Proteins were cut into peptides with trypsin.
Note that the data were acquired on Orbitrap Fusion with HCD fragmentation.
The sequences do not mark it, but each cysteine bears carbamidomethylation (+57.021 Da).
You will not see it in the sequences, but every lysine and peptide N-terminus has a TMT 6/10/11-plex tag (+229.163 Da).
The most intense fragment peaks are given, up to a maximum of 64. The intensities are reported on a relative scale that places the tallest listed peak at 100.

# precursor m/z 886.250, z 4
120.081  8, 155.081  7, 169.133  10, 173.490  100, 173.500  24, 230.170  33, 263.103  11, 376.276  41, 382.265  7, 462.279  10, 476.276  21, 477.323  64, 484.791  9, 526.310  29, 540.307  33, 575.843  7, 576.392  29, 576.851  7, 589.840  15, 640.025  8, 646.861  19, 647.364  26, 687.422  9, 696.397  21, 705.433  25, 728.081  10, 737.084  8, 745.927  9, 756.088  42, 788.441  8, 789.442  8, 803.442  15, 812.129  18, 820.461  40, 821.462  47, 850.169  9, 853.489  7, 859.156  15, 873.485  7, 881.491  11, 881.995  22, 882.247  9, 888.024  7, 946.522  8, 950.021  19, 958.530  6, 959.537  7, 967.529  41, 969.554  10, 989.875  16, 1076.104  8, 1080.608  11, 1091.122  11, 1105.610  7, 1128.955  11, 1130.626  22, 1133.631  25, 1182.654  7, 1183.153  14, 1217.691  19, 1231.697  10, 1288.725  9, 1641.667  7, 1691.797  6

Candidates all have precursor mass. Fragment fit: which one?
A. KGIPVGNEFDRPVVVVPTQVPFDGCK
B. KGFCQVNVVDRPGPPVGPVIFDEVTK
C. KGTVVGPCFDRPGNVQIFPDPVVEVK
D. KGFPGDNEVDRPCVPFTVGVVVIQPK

Pick B, KGFCQVNVVDRPGPPVGPVIFDEVTK. Matched b and y ions stand at 2 for A, 26 for B, 1 for C and 1 for D.

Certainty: very high
Interpreted peaks: 477.323 y2; 821.462 b19+++; 756.088 b17+++; 967.529 y6; 376.276 y1; 820.461 y5; 540.307 b5++; 230.170 cleaved tag; 576.392 y3; 647.364 b7++ iso1; 705.433 y4; 1133.631 b17++; 881.995 parent-NH3++++; 476.276 b4++; 696.397 b8++; 950.021 b13-NH3++; 646.861 b7++; 859.156 b20+++; 803.442 b10++; 589.840 b6++; 1183.153 y20++ iso1; 881.491 b11++; 263.103 int. FD; 1080.608 y7; 1231.697 b19++; 882.247 parent-NH3++++ iso1; 745.927 b9++; 687.422 y4-H2O; 1076.104 y18++; 120.081 imm F; 737.084 b16+++; 946.522 b22+++; 788.441 b18+++; 1182.654 y20++; 155.081 int. PG; 958.530 b13++